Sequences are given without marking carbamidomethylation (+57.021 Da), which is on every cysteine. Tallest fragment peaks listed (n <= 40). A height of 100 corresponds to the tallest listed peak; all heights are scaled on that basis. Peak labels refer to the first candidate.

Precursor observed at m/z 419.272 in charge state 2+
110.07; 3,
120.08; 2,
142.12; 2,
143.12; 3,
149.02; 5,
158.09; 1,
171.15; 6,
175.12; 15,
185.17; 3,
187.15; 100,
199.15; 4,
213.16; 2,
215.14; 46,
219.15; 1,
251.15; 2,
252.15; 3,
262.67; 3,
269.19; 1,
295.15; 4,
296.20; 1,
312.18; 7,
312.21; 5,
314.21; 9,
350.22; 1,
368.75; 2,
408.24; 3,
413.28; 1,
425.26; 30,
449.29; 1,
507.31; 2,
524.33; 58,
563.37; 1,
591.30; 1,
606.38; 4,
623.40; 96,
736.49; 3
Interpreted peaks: 175.12 y(1); 312.18 y(2); 425.26 y(3); 524.33 y(4); 262.67 y(4) 2+; 623.40 y(5); 312.21 y(5) 2+; 736.49 y(6); 368.75 y(6) 2+; 215.14 b(2); 314.21 b(3); 413.28 b(4); 158.09 y(1)-NH3; 295.15 y(2)-NH3; 408.24 y(3)-NH3; 507.31 y(4)-NH3; 606.38 y(5)-NH3; 296.20 b(3)-H2O; 187.15 a(2); 171.15 int(VV-CO); 185.17 int(LV-CO); 199.15 int(VV); 213.16 int(LV); 251.15 int(LH); 350.22 int(VLH); 449.29 int(VVLH); 110.07 imm(H)
Peptide: TLVVLHR [99%]
Mods: none; Calculated monoisotopic mass: 836.5232 Da; Backbone bonds with an ion: 6 of 6

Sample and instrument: Sampled organism(s): Homo sapiens. Peptides were fragmented with HCD.